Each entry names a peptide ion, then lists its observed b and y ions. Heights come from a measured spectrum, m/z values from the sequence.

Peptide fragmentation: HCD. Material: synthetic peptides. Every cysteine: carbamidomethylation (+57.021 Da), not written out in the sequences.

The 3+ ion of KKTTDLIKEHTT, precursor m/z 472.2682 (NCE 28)
    129.102 1.00 (b2^2)
    597.846 0.68 (b10^2)
    643.851 0.61 (y11^2)
    615.310 0.46 (y5)
    579.804 0.44 (y10^2)
    221.113 0.41 (y2)
    421.243 0.39 (y7^2)
    687.404 0.28 (b6)
    574.320 0.27 (b5)
    120.066 0.19 (y1)
    344.205 0.14 (b6^2)
    487.215 0.13 (y4)
    728.394 0.13 (y6)
    257.197 0.12 (b2)
    364.701 0.11 (y6^2)
    308.158 0.10 (y5^2)
    648.370 0.10 (b11^2)
    358.172 0.09 (y3)
    400.747 0.09 (b7^2)
    287.663 0.08 (b5^2)
    800.488 0.08 (b7)
    529.280 0.07 (y9^2)
    841.478 0.04 (y7)
    459.293 0.03 (b4)
    478.756 0.03 (y8^2)
    956.505 0.03 (y8)
    230.150 0.02 (b4^2)
    358.245 0.02 (b3)
    464.795 0.02 (b8^2)
    1057.552 0.02 (y9)
    1158.600 0.02 (y10)

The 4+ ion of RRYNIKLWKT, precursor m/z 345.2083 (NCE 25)
    416.251 1.00 (b6^2)
    420.256 0.66 (b9^3)
    295.662 0.45 (b4^2)
    565.833 0.34 (b8^2)
    315.531 0.24 (b7^3)
    352.204 0.24 (b5^2)
    434.240 0.24 (y3)
    120.066 0.21 (y1)
    472.793 0.17 (b7^2)
    248.160 0.14 (y2)
    547.324 0.14 (y4)
    274.166 0.10 (y4^2)
    377.558 0.10 (b8^3)

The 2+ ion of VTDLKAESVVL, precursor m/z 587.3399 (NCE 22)
    943.509 1.00 (b9)
    521.793 0.39 (b10^2)
    231.170 0.36 (y2)
    472.258 0.32 (b9^2)
    1042.578 0.28 (b10)
    132.102 0.15 (y1)
    844.441 0.12 (b8)
    973.556 0.11 (y9)
    201.123 0.09 (b2)
    757.409 0.04 (b7)
    745.445 0.03 (y7)
    417.271 0.02 (y4)
    422.724 0.02 (b8^2)
    429.234 0.02 (b4)
    487.282 0.02 (y9^2)
    628.366 0.02 (b6)

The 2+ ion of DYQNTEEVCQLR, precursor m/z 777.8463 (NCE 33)
    1148.536 1.00 (y9)
    933.446 0.94 (y7)
    576.292 0.88 (y4)
    1034.494 0.87 (y8)
    804.403 0.86 (y6)
    675.361 0.65 (y5)
    279.098 0.37 (b2)
    175.119 0.31 (y1)
    416.262 0.21 (y3)
    407.156 0.20 (b3)
    288.203 0.19 (y2)
    1276.595 0.16 (y10)
    622.247 0.04 (b5)

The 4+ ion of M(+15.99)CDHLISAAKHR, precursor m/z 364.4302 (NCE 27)
    335.193 1.00 (y6^2)
    312.178 0.62 (y2)
    175.119 0.38 (y1)
    391.735 0.38 (y7^2)
    383.216 0.29 (y10^3)
    440.273 0.27 (y3)
    511.310 0.26 (y4)
    669.379 0.26 (y6)
    156.593 0.20 (y2^2)
    291.677 0.19 (y5^2)
    436.559 0.18 (y11^3)
    448.277 0.18 (y8^2)
    256.159 0.15 (y4^2)
    344.874 0.13 (y9^3)
    582.347 0.12 (y5)
    560.159 0.09 (b4)
    516.807 0.06 (y9^2)
    220.640 0.05 (y3^2)
    423.100 0.04 (b3)
    299.187 0.03 (y8^3)
    223.798 0.02 (y6^3)
    280.583 0.02 (b4^2)
    308.073 0.02 (b2)
    673.243 0.02 (b5)
    782.463 0.02 (y7)
    337.125 0.01 (b5^2)

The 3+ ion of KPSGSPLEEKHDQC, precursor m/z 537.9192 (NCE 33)
    179.048 1.00 (y1)
    742.328 0.81 (y13^2)
    653.325 0.29 (b12^2)
    457.241 0.25 (b5)
    693.801 0.25 (y12^2)
    717.355 0.22 (b13^2)
    578.259 0.15 (y9^2)
    307.107 0.13 (y2)
    945.373 0.12 (y7)
    816.331 0.11 (y6)
    559.193 0.10 (y4)
    687.288 0.10 (y5)
    667.377 0.09 (b7)
    226.155 0.08 (b2)
    277.650 0.08 (b6^2)
    650.285 0.08 (y11^2)
    1155.510 0.08 (y9)
    408.669 0.06 (y6^2)
    925.463 0.06 (b9)
    554.293 0.05 (b6)
    621.775 0.05 (y10^2)
    796.420 0.05 (b8)
    157.097 0.04 (b3^2)
    422.134 0.04 (y3)
    344.148 0.03 (y5^2)
    1058.457 0.02 (y8)

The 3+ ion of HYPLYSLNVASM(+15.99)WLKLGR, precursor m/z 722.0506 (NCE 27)
    932.511 1.00 (y16^2)
    301.130 0.70 (b2)
    1014.043 0.07 (y17^2)
    1077.587 0.04 (y9)
    232.140 0.03 (y2)
    345.224 0.03 (y3)
    473.319 0.03 (y4)
    827.443 0.03 (y14^2)
    883.985 0.03 (y15^2)
    988.489 0.03 (b8)
    1006.550 0.03 (y8)
    539.297 0.02 (y9^2)
    544.282 0.02 (b9^2)
    586.404 0.02 (y5)
    645.853 0.02 (y11^2)
    674.330 0.02 (b5)
    745.911 0.02 (y13^2)
    761.362 0.02 (b6)
    772.483 0.02 (y6)
    874.446 0.02 (b7)
    1290.699 0.02 (y11)
    175.119 0.01 (y1)
    503.779 0.01 (y8^2)
    511.266 0.01 (b4)
    1087.557 0.01 (b9)